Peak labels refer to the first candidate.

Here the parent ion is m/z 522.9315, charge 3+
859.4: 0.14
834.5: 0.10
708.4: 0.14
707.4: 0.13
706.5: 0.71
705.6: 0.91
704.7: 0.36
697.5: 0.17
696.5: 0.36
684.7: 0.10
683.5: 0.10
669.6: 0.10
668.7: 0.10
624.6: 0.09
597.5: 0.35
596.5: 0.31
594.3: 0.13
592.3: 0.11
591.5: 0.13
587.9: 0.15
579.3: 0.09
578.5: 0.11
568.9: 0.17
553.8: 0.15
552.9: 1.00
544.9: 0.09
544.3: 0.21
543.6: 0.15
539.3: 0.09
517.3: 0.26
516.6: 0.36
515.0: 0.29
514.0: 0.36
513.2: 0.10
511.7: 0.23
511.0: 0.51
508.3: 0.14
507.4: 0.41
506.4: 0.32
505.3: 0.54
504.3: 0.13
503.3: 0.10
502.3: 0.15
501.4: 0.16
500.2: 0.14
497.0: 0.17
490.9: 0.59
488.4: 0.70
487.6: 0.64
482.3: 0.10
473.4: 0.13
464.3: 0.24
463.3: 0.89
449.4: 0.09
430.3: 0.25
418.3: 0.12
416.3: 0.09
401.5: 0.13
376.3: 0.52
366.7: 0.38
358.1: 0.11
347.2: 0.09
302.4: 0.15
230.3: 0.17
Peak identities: 376.3 -> y1, 430.3 -> b7++, 463.3 -> y2, 464.3 -> y2 M+1, 487.6 -> b8++, 513.2 -> b4-H2O, 552.9 -> b9++, 594.3 -> y3, 596.5 -> b10++, 708.4 -> y4, 859.4 -> b7
First choice: YHTESLQNMSK[+229.1629]
Certainty: fairly confident
Also possible: none
Elemental formula: C64[13C]4H108N17[15N]O22S; Calculated monoisotopic mass: 1565.7711 Da; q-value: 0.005; Taxon: Homo sapiens; Neutral mass: 1565.773 Da

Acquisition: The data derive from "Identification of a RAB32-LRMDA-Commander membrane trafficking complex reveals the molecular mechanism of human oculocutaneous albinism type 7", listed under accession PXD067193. In terms of species, the sample is from Homo sapiens. The peptides result from digestion with trypsin. Method used for fragmentation: CID. Fragments were measured at unit resolution, so match them within 0.5 m/z.